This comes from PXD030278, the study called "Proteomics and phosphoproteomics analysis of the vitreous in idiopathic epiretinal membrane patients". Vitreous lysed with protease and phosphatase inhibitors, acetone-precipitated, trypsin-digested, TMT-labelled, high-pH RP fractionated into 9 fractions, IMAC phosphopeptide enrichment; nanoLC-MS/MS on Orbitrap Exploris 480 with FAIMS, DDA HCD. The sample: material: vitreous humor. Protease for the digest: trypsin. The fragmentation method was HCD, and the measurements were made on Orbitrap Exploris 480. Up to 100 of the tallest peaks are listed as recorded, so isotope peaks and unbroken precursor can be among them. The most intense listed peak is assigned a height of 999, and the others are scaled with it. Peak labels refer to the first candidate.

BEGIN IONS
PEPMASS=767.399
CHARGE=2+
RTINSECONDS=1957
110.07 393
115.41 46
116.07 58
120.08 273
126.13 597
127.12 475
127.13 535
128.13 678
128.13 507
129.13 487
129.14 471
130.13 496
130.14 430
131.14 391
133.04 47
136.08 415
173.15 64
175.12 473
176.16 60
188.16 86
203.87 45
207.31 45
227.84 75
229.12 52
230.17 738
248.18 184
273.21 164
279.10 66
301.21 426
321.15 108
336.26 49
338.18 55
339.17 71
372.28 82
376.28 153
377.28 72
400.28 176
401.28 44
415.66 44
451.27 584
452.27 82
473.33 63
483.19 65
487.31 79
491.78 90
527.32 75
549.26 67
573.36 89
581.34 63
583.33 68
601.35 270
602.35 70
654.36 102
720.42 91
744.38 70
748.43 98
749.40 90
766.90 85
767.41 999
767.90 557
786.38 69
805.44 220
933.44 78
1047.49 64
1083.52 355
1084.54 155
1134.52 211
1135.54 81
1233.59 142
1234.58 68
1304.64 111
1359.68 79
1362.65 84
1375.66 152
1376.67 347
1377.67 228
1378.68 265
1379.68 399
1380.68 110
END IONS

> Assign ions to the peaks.
175.12  y1
338.18  y2
451.27  y3
786.38  y6
933.44  y7
1047.49  y8
1134.52  y9
1233.59  y10
301.21  b1
400.28  b2
487.31  b3
601.35  b4
748.43  b5
805.44  b6
1083.52  b8
1359.68  b10
321.15  y2-NH3
549.26  y4-NH3
583.33  b4-H2O
273.21  a1
372.28  a2
279.10  internal YD
483.19  internal FGYD
120.08  imm F
136.08  imm Y
230.17  tag ion
126.13  tag reporter
127.12  tag reporter
127.13  tag reporter
128.13  tag reporter
128.13  tag reporter
129.13  tag reporter
129.14  tag reporter
130.13  tag reporter
130.14  tag reporter
131.14  tag reporter
401.28  b2 13C
452.27  y3 13C
602.35  b4 13C
1234.58  y10 13C

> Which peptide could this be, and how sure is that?
[TMT6plex]-AVSNFGYDLYR (confident)

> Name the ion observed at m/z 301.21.
m/z 301.21 = b1; the first residue (A), charge 1+.

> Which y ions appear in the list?
y1, y2, y3, y6, y7, y8, y9 and y10.

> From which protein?
Pigment epithelium-derived factor (SERPINF1, P36955), residues 57 to 67 (other genes whose proteins hold it: 1).

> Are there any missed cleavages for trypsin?
None were missed.